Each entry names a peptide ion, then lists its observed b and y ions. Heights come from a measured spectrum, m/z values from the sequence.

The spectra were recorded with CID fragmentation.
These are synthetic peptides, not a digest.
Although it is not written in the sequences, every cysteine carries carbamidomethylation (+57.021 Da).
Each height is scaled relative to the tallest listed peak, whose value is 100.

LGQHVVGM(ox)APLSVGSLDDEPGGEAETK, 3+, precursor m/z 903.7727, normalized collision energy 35
377.20 [3] "y3"
448.24 [11] "y4"
455.23 [4] "b9++"
503.76 [3] "b10++"
535.30 [2] "b5"
560.30 [11] "b11++"
574.24 [1] "y11++"
577.28 [2] "y5"
603.82 [8] "b12++"
630.78 [3] "y12++"
634.30 [14] "y6"
653.35 [8] "b13++"
674.30 [4] "y13++"
681.86 [15] "b14++"
691.33 [6] "y7"
702.81 [10] "y14++"
725.38 [11] "b15++"
752.34 [7] "y15++"
781.92 [21] "b16++"
788.38 [100] "y8"
795.86 [7] "y16++"
838.42 [8] "b8"
839.44 [34] "b17++"
852.40 [2] "y17++"
909.46 [9] "b9"
917.42 [12] "y9"
936.45 [5] "y19++"
961.47 [84] "b19++"
1006.51 [2] "b10"
1009.96 [1] "y20++"
1032.45 [19] "y10"
1038.51 [8] "b21++"
1067.02 [3] "b22++"
1088.01 [2] "y22++"
1119.60 [11] "b11"
1131.54 [24] "b23++"
1147.47 [48] "y11"
1167.06 [11] "b24++"
1206.63 [7] "b12"
1231.58 [18] "b25++"
1260.56 [12] "y12"
1282.10 [7] "b26++"
1305.70 [10] "b13"
1347.59 [11] "y13"
1362.72 [2] "b14"
1404.61 [26] "y14"
1449.75 [2] "b15"
1503.68 [3] "y15"
1590.71 [3] "y16"
1792.89 [1] "b18"

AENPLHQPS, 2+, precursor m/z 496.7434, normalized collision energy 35
201.09 [31] "b2"
203.10 [17] "y2"
291.16 [1] "y5++"
315.13 [28] "b3"
331.16 [10] "y3"
339.68 [5] "y6++"
395.70 [6] "b7++"
396.70 [98] "y7++"
412.18 [6] "b4"
444.22 [23] "b8++"
461.22 [7] "y8++"
468.22 [34] "y4"
525.27 [13] "b5"
581.30 [5] "y5"
662.33 [16] "b6"
678.36 [100] "y6"
790.38 [28] "b7"
792.40 [62] "y7"

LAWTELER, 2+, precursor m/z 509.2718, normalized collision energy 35
175.12 [8] "y1"
185.13 [15] "b2"
304.16 [7] "y2"
324.17 [2] "y5++"
371.21 [12] "b3"
417.25 [100] "y3"
452.73 [9] "y7++"
472.26 [16] "b4"
546.29 [26] "y4"
601.30 [45] "b5"
647.34 [45] "y5"
714.38 [7] "b6"
833.42 [68] "y6"
843.42 [5] "b7"
904.45 [8] "y7"

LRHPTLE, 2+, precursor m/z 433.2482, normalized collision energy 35
148.06 [18] "y1"
252.66 [23] "b4++"
261.14 [75] "y2"
270.19 [32] "b2"
303.18 [40] "b5++"
359.72 [93] "b6++"
362.19 [5] "y3"
376.71 [10] "y6++"
407.25 [100] "b3"
459.24 [90] "y4"
504.30 [8] "b4"
596.30 [20] "y5"
605.35 [57] "b5"
718.44 [30] "b6"
752.40 [3] "y6"

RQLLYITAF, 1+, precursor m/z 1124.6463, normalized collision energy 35
338.17 [4] "y3"
398.25 [5] "b3"
511.34 [17] "b4"
614.32 [6] "y5"
674.40 [22] "b5"
727.40 [1] "y6"
787.48 [19] "b6"
840.49 [3] "y7"
888.53 [26] "b7"
959.57 [100] "b8"

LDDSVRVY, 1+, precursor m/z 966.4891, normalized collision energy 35
437.25 [2] "y3"
530.25 [1] "b5"
536.32 [2] "y4"
623.35 [71] "y5"
686.35 [20] "b6"
738.38 [100] "y6"
785.42 [16] "b7"

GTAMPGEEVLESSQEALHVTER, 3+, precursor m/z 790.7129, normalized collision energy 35
361.15 [33] "b4"
956.97 [17] "y17++"
1071.01 [100] "y19++"
1106.53 [100] "y20++"

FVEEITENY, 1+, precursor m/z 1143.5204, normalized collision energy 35
376.19 [5] "b3"
425.17 [2] "y3"
505.23 [28] "b4"
526.21 [8] "y4"
618.31 [59] "b5"
639.30 [10] "y5"
719.36 [36] "b6"
768.34 [12] "y6"
848.40 [95] "b7"
897.38 [15] "y7"
962.45 [100] "b8"
996.45 [4] "y8"

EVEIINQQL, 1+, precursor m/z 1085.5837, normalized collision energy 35
358.16 [5] "b3"
388.22 [5] "y3"
471.24 [14] "b4"
502.26 [36] "y4"
584.33 [23] "b5"
615.35 [28] "y5"
698.37 [16] "b6"
728.43 [20] "y6"
826.43 [60] "b7"
857.47 [15] "y7"
954.49 [100] "b8"

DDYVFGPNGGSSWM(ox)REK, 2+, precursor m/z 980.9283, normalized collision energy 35
394.12 [13] "b3"
432.26 [2] "y3"
493.19 [7] "b4"
579.29 [2] "y4"
632.79 [4] "y11++"
640.26 [7] "b5"
661.30 [16] "y12++"
734.84 [20] "y13++"
765.37 [2] "y5"
784.37 [11] "y14++"
843.35 [2] "b15++"
852.40 [7] "y6"
865.90 [100] "y15++"
908.38 [7] "b8"
923.41 [42] "y16++"
939.44 [20] "y7"
965.40 [9] "b9"
996.46 [2] "y8"
1053.48 [9] "y9"
1264.57 [13] "y11"
1321.60 [29] "y12"
1468.66 [18] "y13"
1814.74 [2] "b16"

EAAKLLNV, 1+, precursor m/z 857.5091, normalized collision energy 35
272.12 [3] "b3"
400.22 [18] "b4"
458.30 [2] "y4"
513.30 [46] "b5"
586.39 [23] "y5"
626.39 [100] "b6"
657.43 [24] "y6"
728.47 [7] "y7"
740.43 [52] "b7"

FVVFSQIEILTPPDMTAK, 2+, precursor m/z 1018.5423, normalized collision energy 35
662.32 [2] "y6"
708.37 [2] "b6"
759.37 [100] "y7"
821.46 [3] "b7"
860.42 [41] "y8"
895.47 [1] "y16++"
950.50 [5] "b8"
973.50 [14] "y9"
1063.58 [12] "b9"
1086.59 [6] "y10"
1176.67 [25] "b10"
1215.63 [7] "y11"
1277.71 [49] "b11"
1328.71 [3] "y12"
1543.80 [1] "y14"